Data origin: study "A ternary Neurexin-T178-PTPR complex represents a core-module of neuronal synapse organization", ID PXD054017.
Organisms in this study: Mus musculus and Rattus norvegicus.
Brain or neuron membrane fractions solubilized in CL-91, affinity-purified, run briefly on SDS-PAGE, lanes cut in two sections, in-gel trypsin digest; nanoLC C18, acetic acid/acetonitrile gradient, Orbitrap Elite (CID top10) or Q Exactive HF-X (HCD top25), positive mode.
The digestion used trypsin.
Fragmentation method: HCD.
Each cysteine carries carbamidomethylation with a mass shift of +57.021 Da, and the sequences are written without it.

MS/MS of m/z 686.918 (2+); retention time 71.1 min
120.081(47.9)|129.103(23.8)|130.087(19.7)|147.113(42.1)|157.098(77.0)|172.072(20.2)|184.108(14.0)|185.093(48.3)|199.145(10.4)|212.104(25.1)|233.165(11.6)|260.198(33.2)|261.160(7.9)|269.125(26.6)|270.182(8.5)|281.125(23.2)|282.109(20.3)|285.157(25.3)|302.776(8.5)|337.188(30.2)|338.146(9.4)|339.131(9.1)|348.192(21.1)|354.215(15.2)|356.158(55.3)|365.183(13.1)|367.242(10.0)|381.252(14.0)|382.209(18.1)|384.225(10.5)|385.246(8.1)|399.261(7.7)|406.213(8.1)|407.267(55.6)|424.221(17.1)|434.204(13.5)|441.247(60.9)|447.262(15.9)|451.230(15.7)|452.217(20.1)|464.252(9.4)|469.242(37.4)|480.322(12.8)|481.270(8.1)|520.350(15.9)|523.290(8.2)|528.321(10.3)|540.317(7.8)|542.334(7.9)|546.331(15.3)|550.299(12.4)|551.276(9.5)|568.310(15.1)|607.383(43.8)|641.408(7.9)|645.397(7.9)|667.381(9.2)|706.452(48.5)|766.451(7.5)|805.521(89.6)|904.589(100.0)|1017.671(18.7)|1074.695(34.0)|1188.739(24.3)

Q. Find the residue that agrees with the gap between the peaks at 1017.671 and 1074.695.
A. A difference of 57.024 is observed; it matches glycine (G), residue mass 57.021.

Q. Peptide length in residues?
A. Length: 13 residues.

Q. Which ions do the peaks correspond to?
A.
904.589  y8
805.521  y7
157.098  a2
441.247  a5
407.267  y3
356.158  b4
706.452  y6
185.093  b2
120.081  imm. F
607.383  y5
147.113  y1
469.242  b5
1074.695  y10
260.198  y2
269.125  PNG internal
285.157  NGL internal
212.104  PN internal
1188.739  y11
129.103  y1-H2O
281.125  b3-H2O
348.192  SIF internal
282.109  b3-NH3
172.072  NG internal
452.217  b5-NH3
130.087  y1-NH3
1017.671  y9
382.209  PNGL internal
520.350  y4
447.262  VSIF internal
451.230  b5-H2O
568.310  b6
184.108  PN-CO internal
550.299  b6-H2O
233.165  IF-CO internal
384.225  NGLV internal
199.145  VV internal
338.146  b4-H2O
667.381  b7
339.131  b4-NH3
270.182  GLV internal
385.246  VVVS internal
261.160  IF internal
540.317  a6
399.261  VVSI internal
766.451  b8

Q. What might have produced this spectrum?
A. SPNGLVVVSIFIK
Reliability: 99%